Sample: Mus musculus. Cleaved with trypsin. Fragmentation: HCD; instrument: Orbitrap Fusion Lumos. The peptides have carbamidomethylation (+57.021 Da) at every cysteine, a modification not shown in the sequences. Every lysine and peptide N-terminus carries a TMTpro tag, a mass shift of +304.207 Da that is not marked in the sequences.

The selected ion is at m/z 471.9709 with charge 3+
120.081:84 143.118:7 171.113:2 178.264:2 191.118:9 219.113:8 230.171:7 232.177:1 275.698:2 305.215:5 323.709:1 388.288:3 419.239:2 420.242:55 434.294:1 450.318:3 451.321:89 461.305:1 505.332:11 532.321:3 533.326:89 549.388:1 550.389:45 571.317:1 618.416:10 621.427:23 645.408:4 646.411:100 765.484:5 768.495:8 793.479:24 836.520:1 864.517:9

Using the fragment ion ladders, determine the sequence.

The neutral mass calculated from the precursor m/z 471.9709 and charge 3+ is 1412.891 Da.

y ions read from the C-terminal end; the starting point is water plus a proton (19.018):
y1 451.321: +432.303 = K(+304.21)
y2 550.389: +99.068 = V
y3 621.427: +71.038 = A
y4 768.495: +147.068 = F
End of the y ladder to MH+: 645.40 = a gap (residues unknown)

Here is the b series, read from the N-terminus and starting from a proton (1.007):
b1 420.242: +419.235 = D with the terminal +304.21
b2 533.326: +113.084 = L/I
b3 646.411: +113.085 = L/I
b4 793.479: +147.068 = F
b5 864.517: +71.038 = A
From the end of the b ladder to the whole peptide (MH+, less water): 531.37 = a mass that would fit K(+304.21) + V

It matches DIIFAVK, which is 1412.889 Da by calculation. The ladders do not distinguish L from I.

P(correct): 99%
Peak assignments: {"120.08": "imm(F)", "143.12": "internal-AV-28", "171.11": "internal-AV", "191.12": "internal-FA-28", "219.11": "internal-FA", "275.70": "y2^2+", "305.22": "intact tag", "420.24": "b1", "434.29": "y1-17", "451.32": "y1", "505.33": "a2", "533.33": "b2", "550.39": "y2", "618.42": "a3", "621.43": "y3", "646.41": "b3", "765.48": "a4", "768.50": "y4", "793.48": "b4", "836.52": "a5", "864.52": "b5"}